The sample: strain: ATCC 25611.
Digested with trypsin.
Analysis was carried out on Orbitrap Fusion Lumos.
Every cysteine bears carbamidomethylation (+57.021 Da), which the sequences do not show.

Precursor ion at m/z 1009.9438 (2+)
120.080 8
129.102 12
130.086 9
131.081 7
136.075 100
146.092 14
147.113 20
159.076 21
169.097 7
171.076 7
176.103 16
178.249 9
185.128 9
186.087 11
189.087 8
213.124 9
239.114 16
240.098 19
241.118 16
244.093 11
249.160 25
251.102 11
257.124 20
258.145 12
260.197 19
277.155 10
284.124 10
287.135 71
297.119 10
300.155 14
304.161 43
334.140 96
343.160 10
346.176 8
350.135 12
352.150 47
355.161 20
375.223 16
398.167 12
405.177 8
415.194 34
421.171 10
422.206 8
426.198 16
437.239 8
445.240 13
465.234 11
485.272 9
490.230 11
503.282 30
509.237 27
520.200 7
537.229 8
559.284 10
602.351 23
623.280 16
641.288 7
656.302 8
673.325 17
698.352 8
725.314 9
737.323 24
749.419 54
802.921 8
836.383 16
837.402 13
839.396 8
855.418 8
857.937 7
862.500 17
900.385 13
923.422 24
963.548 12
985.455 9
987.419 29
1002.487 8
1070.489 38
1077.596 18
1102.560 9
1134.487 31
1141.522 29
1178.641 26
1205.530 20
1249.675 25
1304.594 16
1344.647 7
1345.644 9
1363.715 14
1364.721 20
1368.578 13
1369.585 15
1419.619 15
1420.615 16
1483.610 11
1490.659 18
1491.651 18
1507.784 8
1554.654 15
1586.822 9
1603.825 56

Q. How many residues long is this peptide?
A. Residue count: 17.

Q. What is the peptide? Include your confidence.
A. {"TSYIADYAFSYNNSM[Oxidation]QK": "very strong"}

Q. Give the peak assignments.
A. y1 at 147.113; y3 at 422.206; y4 at 509.237; y5 at 623.280; y6 at 737.323; y7 at 900.385; y8 at 987.419; y9 at 1134.487; y10 at 1205.530; y11 at 1368.578; y12 at 1483.610; y13 at 1554.654; b2 at 189.087; b3 at 352.150; b4 at 465.234; y1-H2O at 129.102; y1-NH3 at 130.086; y2-NH3 at 258.145; y3-NH3 at 405.177; y4-CH4SO at 445.240; y5-CH4SO at 559.284; y6-CH4SO at 673.325; y7-CH4SO at 836.383; y8-CH4SO at 923.422; y9-CH4SO at 1070.489; y10-CH4SO at 1141.522; y11-CH4SO at 1304.594; y12-CH4SO at 1419.619; y13-CH4SO at 1490.659; b2-H2O at 171.076; b3-H2O at 334.140; a4 at 437.239; int IAD at 300.155; int ADY at 350.135; int ADYA at 421.171; F immonium at 120.080; Y immonium at 136.075; y11 iso1 at 1369.585; y12-CH4SO iso1 at 1420.615; y13-CH4SO iso1 at 1491.651

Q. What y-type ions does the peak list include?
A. y1, y3, y4, y5, y6, y7, y8, y9, y10, y11, y12 and y13.

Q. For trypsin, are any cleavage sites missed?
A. Zero missed sites.

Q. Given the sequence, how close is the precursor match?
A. Calculation gives m/z 1009.9437, hence an error of +0.1 ppm.